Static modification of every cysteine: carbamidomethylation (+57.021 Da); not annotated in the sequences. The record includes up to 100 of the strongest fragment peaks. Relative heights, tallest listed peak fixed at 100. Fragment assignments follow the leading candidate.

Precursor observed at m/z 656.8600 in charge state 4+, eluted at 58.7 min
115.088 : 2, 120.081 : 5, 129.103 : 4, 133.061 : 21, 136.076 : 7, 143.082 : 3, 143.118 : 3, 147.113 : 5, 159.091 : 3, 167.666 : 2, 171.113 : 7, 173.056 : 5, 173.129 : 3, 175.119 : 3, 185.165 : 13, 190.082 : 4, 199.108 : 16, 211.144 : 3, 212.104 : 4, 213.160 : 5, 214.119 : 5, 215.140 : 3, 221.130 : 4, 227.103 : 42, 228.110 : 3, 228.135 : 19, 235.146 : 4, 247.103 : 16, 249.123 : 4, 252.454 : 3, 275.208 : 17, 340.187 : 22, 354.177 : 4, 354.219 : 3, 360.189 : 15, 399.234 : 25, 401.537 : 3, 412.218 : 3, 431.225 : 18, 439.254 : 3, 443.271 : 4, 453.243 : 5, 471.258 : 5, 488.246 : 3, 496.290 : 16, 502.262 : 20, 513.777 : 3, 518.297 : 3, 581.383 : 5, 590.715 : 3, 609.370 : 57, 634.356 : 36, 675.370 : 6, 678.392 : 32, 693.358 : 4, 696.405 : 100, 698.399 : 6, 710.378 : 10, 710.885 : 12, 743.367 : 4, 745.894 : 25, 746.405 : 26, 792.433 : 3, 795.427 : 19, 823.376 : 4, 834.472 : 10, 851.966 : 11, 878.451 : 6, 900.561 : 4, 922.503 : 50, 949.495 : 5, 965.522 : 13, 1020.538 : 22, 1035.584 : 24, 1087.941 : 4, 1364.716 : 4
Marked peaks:
795.427  y16++
851.966  y17++ +L
399.234  b3 +RIE
496.290  b4 +P
609.370  b5 +L
696.405  b6 +S
922.503  b8 +PE
1035.584  b9 +L
518.297  b9++
678.392  b6-H2O
340.187  b6-NH3++
453.243  b8-NH3++
581.383  a5
115.088  int(AA-CO)
143.082  int(AA)
143.118  int(VA-CO)
171.113  int(VA)
185.165  int(LV-CO)
199.108  int(EP-CO)
211.144  int(PL)
213.160  int(LV)
214.119  int(AAA)
227.103  int(EP)
439.254  int(PELV)
120.081  imm F
Proposed peptide: RIEPLSPELVAAASAVADSLPFDKQ (90%)
PTMs: none | Chemical formula: C117H190N30O38 | Calculated monoisotopic mass: 2623.3857 Da | Explained intensity: 53% | Backbone bonds with an ion: 6 of 24 | From protein: Small ribosomal subunit protein mS31 (MRPS31, Q92665) | Position in protein: 147-171 | Observed mass: 2623.411 Da
Another precursor seems to contribute: YVASYLLAALGGN (2+), giving y1 133.061, y2 190.082, y3 247.103, y4 360.189, y5 431.225, y6 502.262

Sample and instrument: The biological source of the sample is Homo sapiens. Ion dissociation was performed by HCD.